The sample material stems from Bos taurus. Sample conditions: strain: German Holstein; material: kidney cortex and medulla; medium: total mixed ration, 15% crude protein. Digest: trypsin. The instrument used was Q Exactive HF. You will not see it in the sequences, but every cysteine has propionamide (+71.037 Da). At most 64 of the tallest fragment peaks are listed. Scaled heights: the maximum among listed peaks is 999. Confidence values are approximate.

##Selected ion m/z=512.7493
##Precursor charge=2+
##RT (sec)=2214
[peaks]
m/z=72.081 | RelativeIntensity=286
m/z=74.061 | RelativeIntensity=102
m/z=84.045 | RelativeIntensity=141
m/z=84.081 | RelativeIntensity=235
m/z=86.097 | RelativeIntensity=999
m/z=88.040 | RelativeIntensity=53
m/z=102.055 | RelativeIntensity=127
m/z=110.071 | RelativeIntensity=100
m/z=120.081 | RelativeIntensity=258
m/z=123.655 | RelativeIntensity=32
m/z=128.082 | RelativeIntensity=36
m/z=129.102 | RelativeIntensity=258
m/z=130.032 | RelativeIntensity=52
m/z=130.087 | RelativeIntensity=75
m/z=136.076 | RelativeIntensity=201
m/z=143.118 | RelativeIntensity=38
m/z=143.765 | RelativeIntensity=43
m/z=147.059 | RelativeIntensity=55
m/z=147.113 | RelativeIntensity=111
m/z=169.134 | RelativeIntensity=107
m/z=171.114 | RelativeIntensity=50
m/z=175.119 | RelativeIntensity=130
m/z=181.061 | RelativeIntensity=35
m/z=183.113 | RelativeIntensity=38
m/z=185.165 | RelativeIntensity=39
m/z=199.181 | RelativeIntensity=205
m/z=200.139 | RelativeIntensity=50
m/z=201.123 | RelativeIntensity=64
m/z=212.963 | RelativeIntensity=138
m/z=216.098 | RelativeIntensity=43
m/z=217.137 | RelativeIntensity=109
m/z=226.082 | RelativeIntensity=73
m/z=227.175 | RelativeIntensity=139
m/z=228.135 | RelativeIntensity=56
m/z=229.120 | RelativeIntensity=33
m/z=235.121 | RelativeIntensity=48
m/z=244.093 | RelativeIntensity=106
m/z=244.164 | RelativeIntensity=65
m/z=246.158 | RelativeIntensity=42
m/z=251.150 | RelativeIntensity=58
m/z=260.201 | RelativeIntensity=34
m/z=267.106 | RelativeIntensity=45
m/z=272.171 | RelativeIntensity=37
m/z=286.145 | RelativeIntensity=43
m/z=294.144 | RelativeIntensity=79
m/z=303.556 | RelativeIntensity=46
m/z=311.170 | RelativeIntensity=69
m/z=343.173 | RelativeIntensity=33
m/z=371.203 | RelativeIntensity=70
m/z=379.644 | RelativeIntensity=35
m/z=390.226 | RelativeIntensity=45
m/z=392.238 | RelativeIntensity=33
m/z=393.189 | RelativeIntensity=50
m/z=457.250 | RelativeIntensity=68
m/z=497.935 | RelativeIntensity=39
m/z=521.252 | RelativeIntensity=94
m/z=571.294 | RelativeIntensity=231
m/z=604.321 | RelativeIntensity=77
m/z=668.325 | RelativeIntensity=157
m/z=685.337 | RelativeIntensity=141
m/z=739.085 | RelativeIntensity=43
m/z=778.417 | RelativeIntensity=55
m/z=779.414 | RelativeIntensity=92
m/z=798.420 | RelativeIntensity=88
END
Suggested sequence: ENIFQM(ox)AR
Estimated probability: 99%
PTMs: oxidation on M6 | Formula: C43H69N13O14S | Calculated mass: 1023.4808 Da | Mass error: +3.2 ppm | Backbone bonds with an ion: 6 of 7 | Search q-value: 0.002 | Protein: Sorting nexin-27 (SNX27, A5PKA5) | Protein positions: 526-533 | Organism: Bos taurus | Neutral mass: 1023.484 Da | Order not shown by the fragments: E1-N2
Assignments: {"84.045": "immonium E-H2O", "86.097": "immonium L/I", "102.055": "a1+", "120.081": "immonium F", "175.119": "y1+", "216.098": "a2+", "226.082": "b2-H2O+", "244.093": "b2+", "246.158": "y2+", "393.189": "y3+", "457.250": "y4-CH4SO+", "521.252": "y4+", "604.321": "y5-CH4SO+", "668.325": "y5+"}